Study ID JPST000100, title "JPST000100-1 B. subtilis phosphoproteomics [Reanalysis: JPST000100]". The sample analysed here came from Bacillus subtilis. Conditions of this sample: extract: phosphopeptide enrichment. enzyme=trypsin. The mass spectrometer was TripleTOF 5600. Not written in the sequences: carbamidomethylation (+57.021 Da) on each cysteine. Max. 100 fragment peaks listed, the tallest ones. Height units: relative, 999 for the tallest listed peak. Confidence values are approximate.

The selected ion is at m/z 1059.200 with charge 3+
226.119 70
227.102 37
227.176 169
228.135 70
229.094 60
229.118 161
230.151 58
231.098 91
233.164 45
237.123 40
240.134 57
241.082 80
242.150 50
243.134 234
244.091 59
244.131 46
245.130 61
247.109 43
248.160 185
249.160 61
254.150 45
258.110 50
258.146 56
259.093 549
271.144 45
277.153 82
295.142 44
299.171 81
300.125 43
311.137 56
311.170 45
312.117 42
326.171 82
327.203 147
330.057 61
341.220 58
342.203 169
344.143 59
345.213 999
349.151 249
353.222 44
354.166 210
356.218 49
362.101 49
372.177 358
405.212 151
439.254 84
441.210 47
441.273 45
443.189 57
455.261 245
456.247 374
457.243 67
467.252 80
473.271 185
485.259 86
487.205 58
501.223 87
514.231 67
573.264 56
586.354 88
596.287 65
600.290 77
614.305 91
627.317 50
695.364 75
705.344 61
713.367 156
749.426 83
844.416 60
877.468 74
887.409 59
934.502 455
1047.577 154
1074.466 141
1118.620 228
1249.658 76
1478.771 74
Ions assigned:
y2	248.160
y3	345.213
y4	473.271
y5	586.354
y6	749.426
y7	877.468
y8	934.502
y9	1047.577
y10	1118.620
y11	1249.658
b2	259.093
b3	372.177
b4	485.259
b5	614.305
b6	713.367
b7	844.416
b9	1074.466
y2-H2O	230.151
y3-H2O	327.203
y4-H2O	455.261
y4-NH3	456.247
y4-H2O(2+)	228.135
b2-H2O	241.082
b3-H2O	354.166
b4-H2O	467.252
b5-H2O	596.287
b6-H2O	695.364
a2	231.098
internal-QP	226.119
internal-II	227.176
internal-NN	229.094
internal-EV	229.118
internal-LQ	242.150
internal-EI	243.134
internal-IM	245.130
internal-YL-CO	249.160
internal-YL	277.153
internal-LAN	299.171
internal-IEV	342.203
internal-DDL	344.143
internal-GQY	349.151
internal-EII	356.218
internal-MDD	362.101
internal-QYL	405.212
internal-NNVD	443.189
Best match: EEIIEVMDDLLANNVDIMAIGQYLQPTK
P(correct): 0.99
Molecular formula: C139H227N33O47S2 | Monoisotopic mass: 3174.5829 Da | Share of listed intensity explained: 80% | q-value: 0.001 | From protein: Lipoyl synthase (lipA, O32129) | Position in protein: 215-242 | Species: Bacillus subtilis